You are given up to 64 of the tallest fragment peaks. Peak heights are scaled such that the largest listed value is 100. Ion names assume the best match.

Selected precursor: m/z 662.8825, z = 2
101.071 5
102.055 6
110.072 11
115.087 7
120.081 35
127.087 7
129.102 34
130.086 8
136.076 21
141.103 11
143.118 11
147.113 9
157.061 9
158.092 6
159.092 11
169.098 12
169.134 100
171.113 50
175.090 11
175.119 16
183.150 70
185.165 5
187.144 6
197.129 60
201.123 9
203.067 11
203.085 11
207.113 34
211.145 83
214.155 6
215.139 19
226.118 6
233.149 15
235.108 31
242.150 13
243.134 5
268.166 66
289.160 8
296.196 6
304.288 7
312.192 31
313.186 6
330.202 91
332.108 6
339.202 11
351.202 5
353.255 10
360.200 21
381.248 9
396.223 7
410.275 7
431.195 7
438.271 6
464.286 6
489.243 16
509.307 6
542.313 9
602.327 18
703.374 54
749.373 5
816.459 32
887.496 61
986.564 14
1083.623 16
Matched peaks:
m/z 268.166: int APV
m/z 887.496: y9
m/z 703.374: y7
m/z 171.113: b2
m/z 816.459: y8
m/z 360.200: y4
m/z 602.327: y6
m/z 489.243: y5
m/z 1083.623: y11
m/z 175.119: y1
m/z 986.564: y10
m/z 242.150: b3
m/z 143.118: a2
m/z 339.202: b4
m/z 542.313: y11²⁺
m/z 381.248: int PVAL
m/z 289.160: y3
m/z 410.275: a5
m/z 214.155: a3
m/z 158.092: y1-NH3
m/z 226.118: int GAP
m/z 102.055: Imm-E
m/z 438.271: b5
m/z 509.307: b6
Rank 1: LGAPVALTLEAGGR - 0.99
Molecular formula: C58H101N17O18
Calculated monoisotopic mass: 1323.7510 Da
Precursor error: -0.5 ppm
Intensity explained: 36%
Bonds covered: 11 of 13
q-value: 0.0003
Order not shown by the fragments: L1-G2

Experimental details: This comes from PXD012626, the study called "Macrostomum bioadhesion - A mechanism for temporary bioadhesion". The sample is from Macrostomum lignano. Proteolysis was carried out with trypsin. The measurements used Q Exactive as the mass spectrometer and HCD for fragmentation.